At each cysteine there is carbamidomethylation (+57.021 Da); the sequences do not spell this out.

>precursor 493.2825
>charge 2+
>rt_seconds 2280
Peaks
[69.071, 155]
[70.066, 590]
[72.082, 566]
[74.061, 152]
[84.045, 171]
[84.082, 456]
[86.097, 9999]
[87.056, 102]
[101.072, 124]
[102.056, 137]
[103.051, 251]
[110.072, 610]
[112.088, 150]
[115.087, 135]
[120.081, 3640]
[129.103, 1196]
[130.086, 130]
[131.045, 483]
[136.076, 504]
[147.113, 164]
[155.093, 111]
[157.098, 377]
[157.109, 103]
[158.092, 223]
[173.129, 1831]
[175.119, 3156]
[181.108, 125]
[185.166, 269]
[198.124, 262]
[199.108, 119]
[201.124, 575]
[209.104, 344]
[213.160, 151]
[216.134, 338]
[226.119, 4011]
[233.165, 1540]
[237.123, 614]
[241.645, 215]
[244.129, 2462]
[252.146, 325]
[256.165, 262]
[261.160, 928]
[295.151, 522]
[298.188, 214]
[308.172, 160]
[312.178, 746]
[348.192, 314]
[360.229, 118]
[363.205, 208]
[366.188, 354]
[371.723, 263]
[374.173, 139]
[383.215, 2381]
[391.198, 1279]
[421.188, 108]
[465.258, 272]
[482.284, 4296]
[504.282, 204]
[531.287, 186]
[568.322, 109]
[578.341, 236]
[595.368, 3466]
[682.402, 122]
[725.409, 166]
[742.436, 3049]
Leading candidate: [+43.0058]-SIFLVAHR (very strong, 99%)
Formula: C45H72N14O11
Calculated monoisotopic mass: 984.5505 Da
Bonds covered: 7 of 7
Protein match: Signal peptidase complex subunit 2 (SPCS2, Q15005)
Position in protein: 138-145
Species: Homo sapiens
Measured neutral mass: 984.550 Da
Order not shown by the fragments: none
Explained peaks:
- 86.097: imm. L/I
- 482.284: y(4)
- 226.119: b(2)-H2O
- 120.081: imm. F
- 595.368: y(5)
- 175.119: y(1)
- 742.436: y(6)
- 244.129: b(2)
- 383.215: y(3)
- 233.165: internal IF-CO
- 391.198: b(3)
- 261.160: internal IF
- 312.178: y(2)
- 110.072: imm. H
- 72.082: imm. V
- 295.151: y(2)-NH3
- 131.045: b(1)
- 366.188: y(3)-NH3
- 209.104: internal AH
- 216.134: a(2)
- 465.258: y(4)-NH3
- 185.166: internal LV-CO
- 371.723: y(6)++
- 103.051: a(1)
- 578.341: y(5)-NH3
- 158.092: y(1)-NH3
- 241.645: y(4)++
- 298.188: y(5)++
- 363.205: a(3)
- 504.282: b(4)
- 725.409: y(6)-NH3
- 308.172: internal VAH
- 213.160: internal LV
- 112.088: imm. R-NH3
- 181.108: internal AH-CO
- 360.229: internal FLV
- 157.109: y(1)-H2O

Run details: Source organism: Homo sapiens. Sample conditions: material: lung tissue; clinical group: lung squamous cell carcinoma tumor; method: label-free LC-MS/MS, Q Exactive, basic reversed-phase fractionation; fraction: bRPLC fraction 06. The digestion used trypsin. Precursor fragmentation: HCD.